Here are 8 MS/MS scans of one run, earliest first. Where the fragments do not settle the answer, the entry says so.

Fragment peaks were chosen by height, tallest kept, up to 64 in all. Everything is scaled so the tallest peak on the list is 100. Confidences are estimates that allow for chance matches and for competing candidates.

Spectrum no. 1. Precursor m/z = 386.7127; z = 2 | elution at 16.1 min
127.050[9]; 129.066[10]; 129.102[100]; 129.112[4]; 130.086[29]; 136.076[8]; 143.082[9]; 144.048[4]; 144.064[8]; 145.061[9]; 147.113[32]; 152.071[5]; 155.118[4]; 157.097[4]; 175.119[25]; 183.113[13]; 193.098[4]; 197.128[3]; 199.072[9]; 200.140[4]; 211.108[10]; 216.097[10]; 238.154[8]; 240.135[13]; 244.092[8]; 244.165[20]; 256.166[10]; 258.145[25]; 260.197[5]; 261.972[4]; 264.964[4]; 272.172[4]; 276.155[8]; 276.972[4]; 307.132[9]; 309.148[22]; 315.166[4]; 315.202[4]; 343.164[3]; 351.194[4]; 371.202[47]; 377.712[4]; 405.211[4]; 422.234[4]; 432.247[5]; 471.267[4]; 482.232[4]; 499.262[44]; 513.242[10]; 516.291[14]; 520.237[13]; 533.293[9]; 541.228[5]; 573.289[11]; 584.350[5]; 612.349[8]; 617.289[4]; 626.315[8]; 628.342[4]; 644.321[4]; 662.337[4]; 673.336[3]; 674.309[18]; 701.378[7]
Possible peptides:
#1 AAPTE[Carbamidomethyl]VK - 55%
Peak annotations:
m/z 129.102: y1-H2O
m/z 130.086: y1-NH3
m/z 143.082: b2
m/z 147.113: y1
m/z 240.135: b3
m/z 258.145: y4-H2O^2+
m/z 351.194: y6^2+
m/z 377.712: p-H2O^2+
m/z 432.247: y3
m/z 533.293: y4
m/z 626.315: b6
m/z 701.378: y6

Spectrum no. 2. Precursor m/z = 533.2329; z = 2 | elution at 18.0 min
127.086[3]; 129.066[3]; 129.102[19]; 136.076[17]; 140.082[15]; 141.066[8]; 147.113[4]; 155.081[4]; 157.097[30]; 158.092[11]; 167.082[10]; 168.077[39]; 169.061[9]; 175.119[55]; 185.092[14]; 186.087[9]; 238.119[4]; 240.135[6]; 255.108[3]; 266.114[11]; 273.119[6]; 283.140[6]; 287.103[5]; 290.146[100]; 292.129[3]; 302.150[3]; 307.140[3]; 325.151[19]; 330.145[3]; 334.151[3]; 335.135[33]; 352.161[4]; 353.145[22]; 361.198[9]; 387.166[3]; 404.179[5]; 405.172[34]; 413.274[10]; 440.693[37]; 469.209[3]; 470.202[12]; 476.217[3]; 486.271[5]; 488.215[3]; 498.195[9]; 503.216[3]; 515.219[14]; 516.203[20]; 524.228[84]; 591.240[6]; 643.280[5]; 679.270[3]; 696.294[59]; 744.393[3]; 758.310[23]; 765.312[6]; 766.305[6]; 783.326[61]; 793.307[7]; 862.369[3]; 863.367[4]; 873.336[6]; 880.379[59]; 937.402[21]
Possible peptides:
#1 QGPSYQN[Deamidated]DR - 99%
Modified residues: deamidation on N7; Calculated mass: 1064.4523 Da
Peak annotations:
m/z 127.086: int. GP-CO
m/z 136.076: imm. Y
m/z 155.081: int. GP
m/z 157.097: int. PS-CO
m/z 158.092: a2
m/z 167.082: int. PS-H2O
m/z 168.077: b2-H2O
m/z 169.061: b2-NH3
m/z 175.119: y1
m/z 185.092: int. PS
m/z 186.087: b2
m/z 266.114: b3-NH3
m/z 273.119: y2-NH3
m/z 283.140: b3
m/z 290.146: y2
m/z 292.129: int. YQ
m/z 352.161: b4-H2O
m/z 353.145: b4-NH3
m/z 387.166: y3-H2O
m/z 405.172: y3
m/z 440.693: y7^2+
m/z 469.209: y8^2+
m/z 476.217: int. PSYQ
m/z 515.219: b5-H2O
m/z 524.228: p-H2O^2+
m/z 591.240: int. PSYQN[Deamidated]
m/z 643.280: b6-H2O
m/z 679.270: y5-NH3
m/z 696.294: y5
m/z 758.310: b7-H2O
m/z 765.312: y6-H2O
m/z 766.305: y6-NH3
m/z 783.326: y6
m/z 862.369: y7-H2O
m/z 873.336: b8-H2O
m/z 880.379: y7
m/z 937.402: y8

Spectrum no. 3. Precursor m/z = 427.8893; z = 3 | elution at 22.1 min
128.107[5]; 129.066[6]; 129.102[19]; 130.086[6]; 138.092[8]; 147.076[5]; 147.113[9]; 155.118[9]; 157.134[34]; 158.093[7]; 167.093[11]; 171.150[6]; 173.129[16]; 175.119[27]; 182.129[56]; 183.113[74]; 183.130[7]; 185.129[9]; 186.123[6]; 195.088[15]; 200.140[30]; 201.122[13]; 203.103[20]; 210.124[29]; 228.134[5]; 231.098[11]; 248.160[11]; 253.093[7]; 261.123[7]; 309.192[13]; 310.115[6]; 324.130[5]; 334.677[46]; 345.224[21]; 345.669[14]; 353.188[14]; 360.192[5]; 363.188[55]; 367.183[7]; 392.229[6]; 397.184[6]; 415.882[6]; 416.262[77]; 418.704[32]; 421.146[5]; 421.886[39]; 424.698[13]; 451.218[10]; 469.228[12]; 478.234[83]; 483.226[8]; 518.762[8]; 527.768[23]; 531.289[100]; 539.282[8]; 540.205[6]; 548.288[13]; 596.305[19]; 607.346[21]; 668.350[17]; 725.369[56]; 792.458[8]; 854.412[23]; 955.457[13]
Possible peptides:
#1 QVVTEGHDAGLR - 99%
Modified residues: none; Calculated mass: 1280.6473 Da
Peak annotations:
m/z 129.066: int. AG
m/z 158.093: y1-NH3
m/z 167.093: int. GH-CO
m/z 173.129: int. VT-CO
m/z 175.119: y1
m/z 183.113: int. VT-H2O
m/z 195.088: int. GH
m/z 200.140: a2
m/z 201.122: int. VT
m/z 203.103: int. TE-CO
m/z 210.124: b2-H2O
m/z 228.134: b2
m/z 231.098: int. TE
m/z 253.093: int. HD
m/z 309.192: b3-H2O
m/z 310.115: int. GHD
m/z 324.130: int. EGH
m/z 334.677: y6^2+
m/z 345.224: y3
m/z 363.188: y7^2+
m/z 367.183: b7-H2O^2+
m/z 416.262: y4
m/z 418.704: y8-H2O^2+
m/z 421.886: p-H2O^3+
m/z 424.698: b8-H2O^2+
m/z 478.234: y9^2+
m/z 518.762: y10-H2O^2+
m/z 527.768: y10^2+
m/z 531.289: y5
m/z 539.282: b5-H2O
m/z 596.305: b6-H2O
m/z 668.350: y6
m/z 725.369: y7
m/z 854.412: y8
m/z 955.457: y9

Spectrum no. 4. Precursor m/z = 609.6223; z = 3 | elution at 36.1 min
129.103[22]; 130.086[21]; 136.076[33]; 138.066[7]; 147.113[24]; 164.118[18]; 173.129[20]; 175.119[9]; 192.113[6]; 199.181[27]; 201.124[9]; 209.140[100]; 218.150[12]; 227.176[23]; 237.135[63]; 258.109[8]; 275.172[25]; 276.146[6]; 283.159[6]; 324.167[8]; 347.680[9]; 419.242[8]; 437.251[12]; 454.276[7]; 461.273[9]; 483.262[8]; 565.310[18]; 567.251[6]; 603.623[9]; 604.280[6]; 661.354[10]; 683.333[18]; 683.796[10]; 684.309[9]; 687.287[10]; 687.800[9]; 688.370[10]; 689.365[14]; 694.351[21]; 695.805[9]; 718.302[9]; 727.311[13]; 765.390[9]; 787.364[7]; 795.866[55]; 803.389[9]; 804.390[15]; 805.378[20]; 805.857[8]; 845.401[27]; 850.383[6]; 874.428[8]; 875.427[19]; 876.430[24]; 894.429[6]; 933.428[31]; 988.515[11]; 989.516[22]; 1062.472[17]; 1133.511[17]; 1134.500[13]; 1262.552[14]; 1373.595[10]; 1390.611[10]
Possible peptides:
#1 HVSIQEAESYAESVGAK + a sodium ion in place of a proton (+21.982 Da) (site open) - 90%
Peak annotations:
m/z 129.103: y1-H2O
m/z 130.086: y1-NH3
m/z 136.076: imm. Y
m/z 147.113: y1
m/z 201.124: y2-NH3
m/z 209.140: a2
m/z 218.150: y2
m/z 237.135: b2
m/z 258.109: int. QE
m/z 275.172: y3
m/z 283.159: b5^2+
m/z 324.167: b3
m/z 347.680: b6^2+
m/z 419.242: b4-H2O
m/z 437.251: b4
m/z 461.273: y5
m/z 565.310: b5
m/z 603.623: p-H2O^3+
m/z 661.354: y7
m/z 683.796: b12^2+
m/z 694.351: b6
m/z 695.805: y13^2+
m/z 727.311: b13^2+
m/z 765.390: b7
m/z 795.866: y15^2+
m/z 845.401: y16^2+
m/z 894.429: y9-NH3
m/z 1062.472: y10
m/z 1133.511: y11
m/z 1262.552: y12
m/z 1373.595: y13-NH3
m/z 1390.611: y13

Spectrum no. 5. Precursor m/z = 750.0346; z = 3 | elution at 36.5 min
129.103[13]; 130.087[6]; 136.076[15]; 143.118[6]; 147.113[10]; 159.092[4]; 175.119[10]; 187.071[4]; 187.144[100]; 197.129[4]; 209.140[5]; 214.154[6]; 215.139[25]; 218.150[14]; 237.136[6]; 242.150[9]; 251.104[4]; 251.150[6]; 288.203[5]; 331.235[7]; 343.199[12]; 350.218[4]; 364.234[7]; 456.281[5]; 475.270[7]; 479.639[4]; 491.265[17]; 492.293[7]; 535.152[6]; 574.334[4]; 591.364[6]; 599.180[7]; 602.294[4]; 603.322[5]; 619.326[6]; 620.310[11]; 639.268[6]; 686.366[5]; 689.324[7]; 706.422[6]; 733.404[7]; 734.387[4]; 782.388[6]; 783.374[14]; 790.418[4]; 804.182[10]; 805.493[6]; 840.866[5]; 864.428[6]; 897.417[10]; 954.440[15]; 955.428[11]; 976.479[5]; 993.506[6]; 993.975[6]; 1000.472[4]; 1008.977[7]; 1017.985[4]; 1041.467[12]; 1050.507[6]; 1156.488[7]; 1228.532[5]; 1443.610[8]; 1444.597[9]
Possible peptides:
#1 TLQIIHVSEADSGN[Deamidated]YQC[Carbamidomethyl]IAK - 75%
#2 TLQIIHVSEADSGNYQ[Deamidated]C[Carbamidomethyl]IAK - 20%
Same sequence; the site is what is uncertain.
Peak annotations (first sequence):
m/z 129.103: y1-H2O
m/z 130.087: y1-NH3
m/z 136.076: imm. Y
m/z 147.113: y1
m/z 187.071: int. AD
m/z 187.144: a2
m/z 197.129: b2-H2O
m/z 209.140: int. HV-CO
m/z 214.154: int. LQ-CO
m/z 215.139: b2
m/z 218.150: y2
m/z 237.136: int. HV
m/z 242.150: int. LQ
m/z 251.150: int. IH
m/z 331.235: y3
m/z 343.199: b3
m/z 350.218: int. IHV
m/z 364.234: int. IIH
m/z 456.281: b4
m/z 491.265: y4
m/z 492.293: int. QIIH
m/z 602.294: y5-NH3
m/z 619.326: y5
m/z 706.422: b6
m/z 782.388: y6
m/z 805.493: b7
m/z 897.417: y7
m/z 954.440: y8
m/z 1008.977: y18-NH3^2+
m/z 1041.467: y9
m/z 1156.488: y10
m/z 1443.610: y13

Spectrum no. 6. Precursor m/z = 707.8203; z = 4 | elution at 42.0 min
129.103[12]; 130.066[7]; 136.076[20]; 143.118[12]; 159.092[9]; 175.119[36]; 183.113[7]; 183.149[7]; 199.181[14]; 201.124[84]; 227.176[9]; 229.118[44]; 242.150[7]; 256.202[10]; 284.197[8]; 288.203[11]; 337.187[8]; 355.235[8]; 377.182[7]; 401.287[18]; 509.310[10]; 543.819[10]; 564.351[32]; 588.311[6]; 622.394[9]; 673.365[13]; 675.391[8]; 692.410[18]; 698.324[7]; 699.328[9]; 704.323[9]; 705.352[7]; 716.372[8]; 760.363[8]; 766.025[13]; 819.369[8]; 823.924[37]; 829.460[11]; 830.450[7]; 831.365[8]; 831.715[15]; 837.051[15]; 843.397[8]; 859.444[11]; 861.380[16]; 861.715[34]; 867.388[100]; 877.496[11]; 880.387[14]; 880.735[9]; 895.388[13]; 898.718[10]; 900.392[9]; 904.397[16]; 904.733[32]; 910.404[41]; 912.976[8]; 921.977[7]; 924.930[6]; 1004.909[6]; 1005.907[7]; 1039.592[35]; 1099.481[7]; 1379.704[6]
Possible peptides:
#1 VESGC[Carbamidomethyl]WMLYERPNYQGQQYLLR plus a calcium ion in place of two protons (+37.947 Da), site not determined - 90%
Peak annotations:
m/z 136.076: imm. Y
m/z 159.092: imm. W
m/z 175.119: y1
m/z 199.181: int. LL-CO
m/z 201.124: a2
m/z 227.176: int. LL
m/z 229.118: b2
m/z 288.203: y2
m/z 401.287: y3
m/z 564.351: y4
m/z 675.391: y5-NH3
m/z 692.410: y5
m/z 766.025: y17^3+
m/z 819.369: y18^3+
m/z 843.397: y13-NH3^2+
m/z 867.388: y20^3+
m/z 877.496: y7
m/z 910.404: y21^3+
m/z 924.930: y14-NH3^2+
m/z 1004.909: b16^2+
m/z 1379.704: y11

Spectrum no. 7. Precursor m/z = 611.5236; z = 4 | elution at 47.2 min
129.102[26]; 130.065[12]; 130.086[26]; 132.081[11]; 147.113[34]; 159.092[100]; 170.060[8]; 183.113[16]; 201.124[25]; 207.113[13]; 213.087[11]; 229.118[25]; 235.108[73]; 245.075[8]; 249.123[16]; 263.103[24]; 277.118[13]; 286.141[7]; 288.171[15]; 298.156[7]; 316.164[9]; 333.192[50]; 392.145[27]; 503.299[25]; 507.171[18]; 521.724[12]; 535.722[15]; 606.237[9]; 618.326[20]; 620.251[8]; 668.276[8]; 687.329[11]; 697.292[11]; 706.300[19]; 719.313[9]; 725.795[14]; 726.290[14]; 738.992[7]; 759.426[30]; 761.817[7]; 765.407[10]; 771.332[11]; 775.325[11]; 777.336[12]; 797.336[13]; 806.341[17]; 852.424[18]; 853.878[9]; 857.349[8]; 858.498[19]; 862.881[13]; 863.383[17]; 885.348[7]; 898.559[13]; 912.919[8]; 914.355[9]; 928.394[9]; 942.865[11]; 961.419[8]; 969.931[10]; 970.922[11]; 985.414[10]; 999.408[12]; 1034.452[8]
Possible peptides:
#1 IDFEDVIAEPEGTHSFDGIWK with a calcium ion in place of two protons (+37.947 Da) (unlocalised) - 90%
Peak annotations:
m/z 129.102: y1-H2O
m/z 130.086: y1-NH3
m/z 147.113: y1
m/z 159.092: imm. W
m/z 201.124: a2
m/z 207.113: int. SF-CO
m/z 229.118: b2
m/z 235.108: int. SF
m/z 245.075: int. ED
m/z 249.123: int. FE-CO
m/z 263.103: int. DF
m/z 277.118: int. FE
m/z 286.141: int. DGI
m/z 316.164: y2-NH3
m/z 333.192: y2
m/z 392.145: int. DFE
m/z 503.299: y4
m/z 507.171: int. DFED
m/z 618.326: y5
m/z 620.251: b5
m/z 687.329: y12^2+
m/z 738.992: y19^3+
m/z 761.817: y13-H2O^2+
m/z 777.336: y20^3+
m/z 797.336: y14-H2O^2+
m/z 806.341: y14^2+
m/z 852.424: y7
m/z 853.878: y15-H2O^2+
m/z 862.881: y15^2+
m/z 863.383: y15^2+ isotope
m/z 961.419: y17-NH3^2+
m/z 969.931: y17^2+
m/z 999.408: b18^2+
m/z 1034.452: y18^2+

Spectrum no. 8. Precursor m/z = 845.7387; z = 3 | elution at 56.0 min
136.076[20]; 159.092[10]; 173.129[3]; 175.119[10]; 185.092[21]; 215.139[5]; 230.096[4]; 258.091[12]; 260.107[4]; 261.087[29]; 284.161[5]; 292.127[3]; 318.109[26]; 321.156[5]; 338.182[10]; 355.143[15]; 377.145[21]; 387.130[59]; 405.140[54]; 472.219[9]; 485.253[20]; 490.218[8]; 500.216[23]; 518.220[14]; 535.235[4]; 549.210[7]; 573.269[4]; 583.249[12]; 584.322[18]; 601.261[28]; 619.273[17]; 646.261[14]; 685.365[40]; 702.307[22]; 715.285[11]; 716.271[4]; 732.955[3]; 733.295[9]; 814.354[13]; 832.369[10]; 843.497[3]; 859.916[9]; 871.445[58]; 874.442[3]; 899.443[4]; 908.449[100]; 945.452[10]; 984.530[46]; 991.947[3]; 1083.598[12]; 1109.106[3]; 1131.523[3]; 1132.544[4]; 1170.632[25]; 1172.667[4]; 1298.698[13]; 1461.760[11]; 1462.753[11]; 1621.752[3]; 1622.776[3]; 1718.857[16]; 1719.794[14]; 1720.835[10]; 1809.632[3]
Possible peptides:
#1 YN[Ammonia-loss]GSLTTPPC[Carbamidomethyl]YQSVLWTVFYR - 70%
Peak annotations:
m/z 136.076: imm. Y
m/z 159.092: imm. W
m/z 175.119: y1
m/z 215.139: int. LT
m/z 230.096: int. PC[Carbamidomethyl]-CO
m/z 258.091: int. PC[Carbamidomethyl]
m/z 261.087: b2
m/z 292.127: int. YQ
m/z 318.109: b3
m/z 321.156: y2-NH3
m/z 338.182: y2
m/z 355.143: int. PPC[Carbamidomethyl]
m/z 377.145: a4
m/z 387.130: b4-H2O
m/z 405.140: b4
m/z 485.253: y3
m/z 500.216: b5-H2O
m/z 518.220: b5
m/z 549.210: int. PC[Carbamidomethyl]YQ
m/z 584.322: y4
m/z 601.261: b6-H2O
m/z 619.273: b6
m/z 646.261: int. PPC[Carbamidomethyl]YQ
m/z 685.365: y5
m/z 702.307: b7-H2O
m/z 733.295: int. PPC[Carbamidomethyl]YQS
m/z 859.916: y13^2+
m/z 871.445: y6
m/z 899.443: y14-H2O^2+
m/z 908.449: y14^2+
m/z 984.530: y7
m/z 1083.598: y8
m/z 1170.632: y9
m/z 1298.698: y10
m/z 1461.760: y11
m/z 1462.753: y11 isotope

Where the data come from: The sample under study is from Homo sapiens. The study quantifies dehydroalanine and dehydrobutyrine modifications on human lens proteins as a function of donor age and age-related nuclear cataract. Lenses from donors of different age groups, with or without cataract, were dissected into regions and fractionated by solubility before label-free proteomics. Sample details: material: lens fiber cells; extract: urea-insoluble fraction. Proteins were digested with trypsin. Run on Q Exactive, fragmented with HCD.